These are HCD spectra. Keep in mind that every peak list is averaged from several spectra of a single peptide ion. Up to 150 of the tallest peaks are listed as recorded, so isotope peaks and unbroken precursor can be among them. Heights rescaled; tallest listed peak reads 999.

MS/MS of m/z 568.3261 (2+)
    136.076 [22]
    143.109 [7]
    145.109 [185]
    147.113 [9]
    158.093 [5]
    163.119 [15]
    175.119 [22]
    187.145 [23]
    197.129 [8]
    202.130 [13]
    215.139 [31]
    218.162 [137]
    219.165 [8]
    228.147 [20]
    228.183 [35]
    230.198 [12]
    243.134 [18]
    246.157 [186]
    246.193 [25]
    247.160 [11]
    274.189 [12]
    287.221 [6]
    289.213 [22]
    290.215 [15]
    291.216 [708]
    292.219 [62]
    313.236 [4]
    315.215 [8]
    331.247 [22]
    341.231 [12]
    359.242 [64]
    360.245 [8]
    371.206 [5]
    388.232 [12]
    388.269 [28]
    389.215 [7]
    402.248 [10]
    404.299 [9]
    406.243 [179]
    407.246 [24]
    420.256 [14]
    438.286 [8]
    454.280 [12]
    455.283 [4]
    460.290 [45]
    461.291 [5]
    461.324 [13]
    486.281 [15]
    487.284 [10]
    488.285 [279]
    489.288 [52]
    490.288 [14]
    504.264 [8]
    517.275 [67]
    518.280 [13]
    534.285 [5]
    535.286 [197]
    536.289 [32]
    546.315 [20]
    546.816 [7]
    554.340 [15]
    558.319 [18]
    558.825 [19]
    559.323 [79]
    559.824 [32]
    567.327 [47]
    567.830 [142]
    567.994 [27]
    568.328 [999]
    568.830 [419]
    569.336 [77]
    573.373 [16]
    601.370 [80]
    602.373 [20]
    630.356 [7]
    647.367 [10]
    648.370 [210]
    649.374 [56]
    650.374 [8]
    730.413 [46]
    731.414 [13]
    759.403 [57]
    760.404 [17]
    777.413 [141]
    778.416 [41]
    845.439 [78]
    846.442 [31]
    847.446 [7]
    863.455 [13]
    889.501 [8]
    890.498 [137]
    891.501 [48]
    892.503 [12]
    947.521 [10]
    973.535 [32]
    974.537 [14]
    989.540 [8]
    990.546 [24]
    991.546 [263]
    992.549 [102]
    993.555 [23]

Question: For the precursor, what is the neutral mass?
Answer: 1134.638 Da, found by subtracting 1.00728 from the m/z and multiplying the difference by 2.

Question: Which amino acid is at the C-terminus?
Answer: Lysine (K)

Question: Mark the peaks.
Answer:
| m/z | ion |
|---|---|
| 145.109 | intact tag |
| 215.139 | int IE-CO |
| 218.162 | a1 |
| 219.165 | a1 isotope |
| 243.134 | int IE |
| 246.157 | b1 |
| 247.160 | b1 isotope |
| 274.189 | y1-NH3 |
| 291.216 | y1 |
| 292.219 | y1 isotope |
| 331.247 | a2 |
| 341.231 | b2-H2O |
| 359.242 | b2 |
| 360.245 | b2 isotope |
| 388.232 | y2-H2O |
| 389.215 | y5++ |
| 406.243 | y2 |
| 407.246 | y2 isotope |
| 460.290 | a3 |
| 461.291 | a3 isotope |
| 488.285 | b3 |
| 489.288 | b3 isotope |
| 490.288 | b3 2nd isotope |
| 517.275 | y3-H2O |
| 518.280 | y3-H2O isotope |
| 535.286 | y3 |
| 536.289 | y3 isotope |
| 559.323 | p-H2O++ |
| 559.824 | p-H2O++ isotope |
| 568.328 | p++ |
| 568.830 | p++ isotope |
| 569.336 | p++ 2nd isotope |
| 573.373 | a4 |
| 601.370 | b4 |
| 602.373 | b4 isotope |
| 630.356 | y4-H2O |
| 648.370 | y4 |
| 649.374 | y4 isotope |
| 650.374 | y4 2nd isotope |
| 730.413 | b5 |
| 731.414 | b5 isotope |
| 759.403 | y5-H2O |
| 760.404 | y5-H2O isotope |
| 777.413 | y5 |
| 778.416 | y5 isotope |
| 845.439 | b6 |
| 846.442 | b6 isotope |
| 847.446 | b6 2nd isotope |
| 890.498 | y6 |
| 891.501 | y6 isotope |
| 892.503 | y6 2nd isotope |

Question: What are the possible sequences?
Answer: [+144.1021]-TIEIEDK[+144.1021] (confidence 99%)

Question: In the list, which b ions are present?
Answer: b1, b2, b3, b4, b5 and b6.

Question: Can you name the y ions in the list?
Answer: y1, y2, y3, y4, y5 and y6.

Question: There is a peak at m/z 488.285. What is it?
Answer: Peak at m/z 488.285, assigned b3: the first 3 residues (TIE), charge 1+.